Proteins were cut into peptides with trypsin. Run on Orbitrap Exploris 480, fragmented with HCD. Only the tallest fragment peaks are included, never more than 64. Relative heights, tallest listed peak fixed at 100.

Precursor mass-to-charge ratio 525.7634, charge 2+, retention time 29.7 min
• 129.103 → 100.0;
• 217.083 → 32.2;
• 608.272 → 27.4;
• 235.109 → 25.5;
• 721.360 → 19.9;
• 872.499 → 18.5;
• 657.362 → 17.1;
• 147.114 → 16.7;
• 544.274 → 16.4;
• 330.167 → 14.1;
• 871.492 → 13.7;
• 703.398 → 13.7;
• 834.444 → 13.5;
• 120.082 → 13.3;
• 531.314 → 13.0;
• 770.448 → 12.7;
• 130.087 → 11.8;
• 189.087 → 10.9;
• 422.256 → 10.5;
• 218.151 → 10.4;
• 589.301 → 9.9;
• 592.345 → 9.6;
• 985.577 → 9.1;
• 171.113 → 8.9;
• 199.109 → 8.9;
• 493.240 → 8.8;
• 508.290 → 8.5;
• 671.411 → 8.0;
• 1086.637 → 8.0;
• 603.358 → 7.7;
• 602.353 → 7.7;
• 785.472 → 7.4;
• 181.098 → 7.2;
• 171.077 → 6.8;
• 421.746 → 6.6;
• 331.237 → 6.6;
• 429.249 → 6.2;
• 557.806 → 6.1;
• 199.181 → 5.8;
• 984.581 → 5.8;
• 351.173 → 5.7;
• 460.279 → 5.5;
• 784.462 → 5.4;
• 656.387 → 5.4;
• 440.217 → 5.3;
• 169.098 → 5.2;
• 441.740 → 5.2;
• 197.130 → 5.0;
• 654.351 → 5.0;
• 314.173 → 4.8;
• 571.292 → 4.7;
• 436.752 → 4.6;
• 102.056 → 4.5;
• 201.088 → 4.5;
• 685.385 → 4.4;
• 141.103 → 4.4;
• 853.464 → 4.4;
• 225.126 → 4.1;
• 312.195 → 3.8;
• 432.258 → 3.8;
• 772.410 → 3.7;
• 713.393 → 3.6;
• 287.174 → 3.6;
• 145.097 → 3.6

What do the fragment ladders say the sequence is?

With m/z 525.7634 and charge 2+, the precursor has a neutral mass of 1049.512 Da.

Reading the y ions from the C-terminus, with water plus a proton (19.018) as the start:
y1 147.114: +128.096 = K
y3 351.173: +204.059 = a gap consistent with C + T, or G + M(+15.99)
y5 493.240: +142.067 = maybe A + A
y6 608.272: +115.032 = D
y7 721.360: +113.088 = L/I
y8 834.444: +113.084 = L/I
Difference between MH+ and the last y ion: 216.08 = a gap consistent with C + L/I, or D + T, or E + S

b series, read from the N-terminus, beginning at a proton (1.007):
b2 217.083: +216.076 = a gap consistent with C + L/I, or D + T, or E + S
b3 330.167: +113.084 = L/I

These singly charged ions give only part of the sequence: [216.076]LLD[142.067][204.059]K. Each L may be isoleucine.

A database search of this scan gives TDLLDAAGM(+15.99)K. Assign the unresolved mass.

TD weighs 216.075, for the gap of 216.076.
AA weighs 142.074, for the gap of 142.067.
GM(+15.99) weighs 204.057, for the gap of 204.059.
The peptide's calculated mass is 1049.506 Da.

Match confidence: 0.99
Fragment matches:
129.103	y1-H2O
130.087	y1-NH3
147.114	y1
189.087	a2
217.083	b2
287.174	y3-CH4SO
330.167	b3
351.173	y3
429.249	y5-CH4SO
493.240	y5
544.274	y6-CH4SO
608.272	y6
657.362	y7-CH4SO
721.360	y7
770.448	y8-CH4SO
834.444	y8